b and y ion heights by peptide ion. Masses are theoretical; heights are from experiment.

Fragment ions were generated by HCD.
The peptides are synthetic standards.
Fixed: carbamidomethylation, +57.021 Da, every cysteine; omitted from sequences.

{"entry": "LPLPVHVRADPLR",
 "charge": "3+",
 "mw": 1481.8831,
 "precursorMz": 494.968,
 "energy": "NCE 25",
 "moz": [175.119,211.144,324.228,385.256,482.278,531.812,549.825,580.338,636.880,685.407],
 "RelativeIntensity": [20,220,70,170,20,20,60,1000,360,320],
 "ann": ["y1","b2","b3","y3","y8++","y9++","b10++","y10++","y11++","y12++"]}

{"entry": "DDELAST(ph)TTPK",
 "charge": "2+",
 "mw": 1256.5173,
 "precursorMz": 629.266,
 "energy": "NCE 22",
 "moz": [147.113,231.061,244.166,345.213,360.104,446.261,449.718,473.188,514.239,544.225,627.275,631.257,714.307,785.344,898.428,1014.366,1027.471],
 "RelativeIntensity": [30,260,230,100,770,50,30,350,80,200,80,50,520,1000,400,30,80],
 "ann": ["y1","b2","y2","y3","b3","y4","y8++","b4","y9++","b5","y5","b6","y6","y7","y8","b9","y9"]}

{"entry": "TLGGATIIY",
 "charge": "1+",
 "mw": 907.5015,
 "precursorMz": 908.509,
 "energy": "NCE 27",
 "moz": [182.081,215.139,272.160,295.165,329.182,400.219,501.267,509.297,614.351,694.377,727.435],
 "RelativeIntensity": [29,257,29,257,86,714,800,57,1000,57,400],
 "ann": ["y1","b2","b3","y2","b4","b5","b6","y4","b7","y7","b8"]}

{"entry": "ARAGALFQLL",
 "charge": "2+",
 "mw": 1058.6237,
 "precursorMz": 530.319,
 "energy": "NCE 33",
 "moz": [132.102,228.146,245.186,270.666,344.200,408.230,427.241,464.772,540.325,687.394,815.452,928.536],
 "RelativeIntensity": [100,10,230,30,140,40,70,30,780,500,1000,90],
 "ann": ["y1","b2","y2","b6++","b7++","b8++","b5","b9++","b6","b7","b8","b9"]}

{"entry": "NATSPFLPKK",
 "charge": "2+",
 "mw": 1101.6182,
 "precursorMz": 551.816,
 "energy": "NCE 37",
 "moz": [147.113,186.087,275.208,287.135,365.237,372.261,374.167,408.753,485.345,632.413,729.466,816.498,917.545,988.583],
 "RelativeIntensity": [100,380,80,80,160,1000,10,40,140,80,450,290,350,40],
 "ann": ["y1","b2","y2","b3","y6++","y3","b4","y7++","y4","y5","y6","y7","y8","y9"]}

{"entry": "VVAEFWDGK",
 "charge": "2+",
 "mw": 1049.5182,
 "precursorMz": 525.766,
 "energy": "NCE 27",
 "moz": [199.144,204.134,270.181,319.161,399.224,426.698,476.232,505.241,652.309,781.352,852.389,951.457],
 "RelativeIntensity": [340,40,50,50,20,10,20,50,140,120,1000,100],
 "ann": ["b2","y2","b3","y3","b4","y7++","y8++","y4","y5","y6","y7","y8"]}

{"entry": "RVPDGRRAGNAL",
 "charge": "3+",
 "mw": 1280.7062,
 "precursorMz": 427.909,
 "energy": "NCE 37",
 "moz": [132.102,203.139,256.177,341.193,353.230,407.736,468.257,483.273,513.776,540.294,563.310,575.813,601.342],
 "RelativeIntensity": [140,50,100,20,20,1000,760,30,80,20,30,20,20],
 "ann": ["y1","y2","b2","b6++","b3","y8++","b4","b9++","y10++","b10++","y11++","b11++","y6"]}

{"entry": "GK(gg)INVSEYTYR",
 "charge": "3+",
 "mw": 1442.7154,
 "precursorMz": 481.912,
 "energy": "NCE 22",
 "moz": [175.119,220.119,264.150,300.167,301.650,313.685,338.182,357.201,366.172,409.688,413.251,421.722,439.230,459.222,516.243,527.294,572.785,602.293,626.362,713.394,731.336,818.368,842.437,917.436,1005.500],
 "RelativeIntensity": [40,20,30,40,170,100,140,130,20,120,70,30,390,30,20,280,30,1000,520,80,800,570,230,30,20],
 "ann": ["y1","y3++","b4++","b2","y4++","b5++","y2","b6++","y5++","y6++","b3","b7++","y3","y7++","y8++","b4","y9++","y4","b5","b6","y5","y6","b7","y7","b8"]}

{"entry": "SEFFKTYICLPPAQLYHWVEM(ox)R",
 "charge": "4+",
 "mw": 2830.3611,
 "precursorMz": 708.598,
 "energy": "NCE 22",
 "moz": [217.082,364.150,508.758,511.219,514.922,552.617,575.279,588.773,605.961,639.314,645.315,723.353,771.880,774.391,823.413,828.422,872.436,903.425,908.437,1016.509,1176.539,1289.623],
 "RelativeIntensity": [90,30,20,20,340,10,20,80,20,10,30,140,1000,20,50,100,190,40,90,50,80,70],
 "ann": ["b2","b3","b8++","b4","y12+++","y13+++","y8++","b9++","y14+++","b5","b10++","y11++","y12++","y18+++","y19+++","y13++","y20+++","b7","y14++","b8","b9","b10"]}

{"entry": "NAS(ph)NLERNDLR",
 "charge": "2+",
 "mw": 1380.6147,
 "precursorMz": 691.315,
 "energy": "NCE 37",
 "moz": [175.119,186.087,288.203,337.191,403.230,515.275,517.273,673.374],
 "RelativeIntensity": [150,20,1000,30,10,20,30,10],
 "ann": ["y1","b2","y2","y5++","y3","y8++","y4","y5"]}

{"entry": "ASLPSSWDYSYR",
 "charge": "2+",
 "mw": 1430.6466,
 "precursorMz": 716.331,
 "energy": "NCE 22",
 "moz": [159.076,272.160,425.214,580.754,588.278,637.296,703.305,889.384,976.416,1063.448,1160.501],
 "RelativeIntensity": [10,20,10,1000,20,180,30,40,40,40,280],
 "ann": ["b2","b3","y3","y9++","y4","y10++","y5","y6","y7","y8","y9"]}

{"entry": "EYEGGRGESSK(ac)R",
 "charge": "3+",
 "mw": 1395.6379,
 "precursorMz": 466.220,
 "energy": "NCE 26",
 "moz": [175.119,260.148,293.113,345.224,431.230,432.257,459.741,488.252,519.289,552.773,634.305,705.353],
 "RelativeIntensity": [10,20,20,10,20,30,100,1000,70,680,40,10],
 "ann": ["y1","y4++","b2","y2","y7++","y3","y8++","y9++","y4","y10++","y11++","y6"]}

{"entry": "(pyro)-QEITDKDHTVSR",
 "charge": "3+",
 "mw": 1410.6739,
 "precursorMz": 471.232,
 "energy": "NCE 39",
 "moz": [175.119,241.082,262.151,300.167,357.680,361.219,421.728,455.214,462.267,475.714,479.241,526.238,529.765,586.307,599.326,698.336,714.353,813.362,842.448,957.475,1058.522],
 "RelativeIntensity": [390,240,350,220,120,520,490,70,1000,30,340,20,470,40,910,30,610,60,110,50,30],
 "ann": ["y1","b2","y2","y5++","y6++","y3","y7++","b4","y4","b8++","y8++","b9++","y9++","y10++","y5","b6","y6","b7","y7","y8","y9"]}